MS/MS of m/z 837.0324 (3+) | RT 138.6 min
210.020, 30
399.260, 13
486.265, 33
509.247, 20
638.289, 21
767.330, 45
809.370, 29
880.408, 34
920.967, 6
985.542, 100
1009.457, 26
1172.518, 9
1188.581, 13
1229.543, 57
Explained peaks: {"509.247": "y4", "638.289": "y5 +E", "767.330": "y6 +E", "880.408": "y7 +I", "1009.457": "y8 +E", "1172.518": "y9 +Y", "1229.543": "y10 +G", "809.370": "b7"}
Sequences that fit:
* LHIC(+57.02)GNNPDC(+57.02)VGYEIEEGNYR: 0.90
Modifications: carbamidomethylation on C4 and carbamidomethylation on C10; Formula: C105H157N31O37S2; Theoretical neutral mass: 2508.0798 Da; Mass error: -1.8 ppm; Matched intensity: 55%; Bonds covered: 8 of 20; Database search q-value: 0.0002; Measured neutral mass: 2508.075 Da; Residues whose order the peaks leave open: L1-N7, P8-V11, G18-R21

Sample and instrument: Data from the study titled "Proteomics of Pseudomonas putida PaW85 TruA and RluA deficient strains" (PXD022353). The sample comes from Pseudomonas putida KT2440. Experimental condition: strain: PaW85 (KT2440 isogenic); material: whole cells; genotype: wild type; medium: M9 glucose + casamino acids; time: mid-log phase. Proteolysis was carried out with trypsin. Source instrument: LTQ Orbitrap XL.